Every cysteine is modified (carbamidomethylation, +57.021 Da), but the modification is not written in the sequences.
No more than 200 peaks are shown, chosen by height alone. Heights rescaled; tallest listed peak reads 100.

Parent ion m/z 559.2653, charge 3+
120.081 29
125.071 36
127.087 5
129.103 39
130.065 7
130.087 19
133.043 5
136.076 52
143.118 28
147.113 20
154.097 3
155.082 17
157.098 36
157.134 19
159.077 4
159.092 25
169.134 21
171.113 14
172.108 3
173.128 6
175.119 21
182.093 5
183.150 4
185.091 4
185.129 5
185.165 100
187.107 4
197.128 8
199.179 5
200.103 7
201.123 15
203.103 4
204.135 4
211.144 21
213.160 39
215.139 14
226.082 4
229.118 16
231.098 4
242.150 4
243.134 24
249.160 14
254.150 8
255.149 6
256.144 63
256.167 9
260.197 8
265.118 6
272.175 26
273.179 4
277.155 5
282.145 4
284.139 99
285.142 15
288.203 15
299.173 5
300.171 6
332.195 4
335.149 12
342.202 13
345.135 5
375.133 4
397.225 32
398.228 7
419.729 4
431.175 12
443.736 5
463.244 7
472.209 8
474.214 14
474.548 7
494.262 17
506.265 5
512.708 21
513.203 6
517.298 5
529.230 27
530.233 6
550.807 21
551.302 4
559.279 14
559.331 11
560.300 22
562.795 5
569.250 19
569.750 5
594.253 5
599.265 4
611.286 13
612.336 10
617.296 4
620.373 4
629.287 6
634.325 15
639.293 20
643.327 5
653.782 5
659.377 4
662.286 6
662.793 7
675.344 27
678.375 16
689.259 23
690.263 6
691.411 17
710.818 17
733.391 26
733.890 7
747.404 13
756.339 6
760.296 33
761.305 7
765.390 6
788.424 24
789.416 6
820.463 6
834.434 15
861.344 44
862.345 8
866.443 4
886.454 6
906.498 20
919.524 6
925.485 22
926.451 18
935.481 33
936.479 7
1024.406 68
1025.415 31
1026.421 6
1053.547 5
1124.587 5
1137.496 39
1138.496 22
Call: VGVPWLYTACGHCR - 99%
Modifications: only the fixed ones; Mass error: -1.1 ppm; Explained intensity: 34%; Order not fixed by the main ion series: V1-G2
Ions assigned: 175.12 = y(1), 335.15 = y(2), 472.21 = y(3), 529.23 = y(4), 265.12 = y(4)++, 689.26 = y(5), 345.14 = y(5)++, 760.30 = y(6), 861.34 = y(7), 431.18 = y(7)++, 1024.41 = y(8), 512.71 = y(8)++, 1137.50 = y(9), 569.25 = y(9)++, 662.29 = y(10)++, 710.82 = y(11)++, 474.21 = y(11)+++, 157.10 = b(2), 256.17 = b(3), 653.78 = y(10)-NH3++, 129.10 = a(2), 254.15 = GVP internal, 397.23 = PWL internal, 133.04 = immonium C(cam), 136.08 = immonium Y, 159.09 = immonium W, 398.23 = PWL internal iso1, 474.55 = y(11)+++ iso1, 530.23 = y(4) iso1, 569.75 = y(9)++ iso1, 662.79 = y(10)++ iso1, 690.26 = y(5) iso1, 761.31 = y(6) iso1, 862.35 = y(7) iso1, 1025.42 = y(8) iso1, 1026.42 = y(8) iso2, 1138.50 = y(9) iso1

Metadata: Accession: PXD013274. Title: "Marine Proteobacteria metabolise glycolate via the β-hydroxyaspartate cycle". Derived from Paracoccus denitrificans PD1222. Conditions of this sample: strain: PD1222; material: cells; time: mid-exponential phase; extract: SDS lysate, tryptic peptides (SP3). For digestion, trypsin was used. The measurements were made on Q Exactive.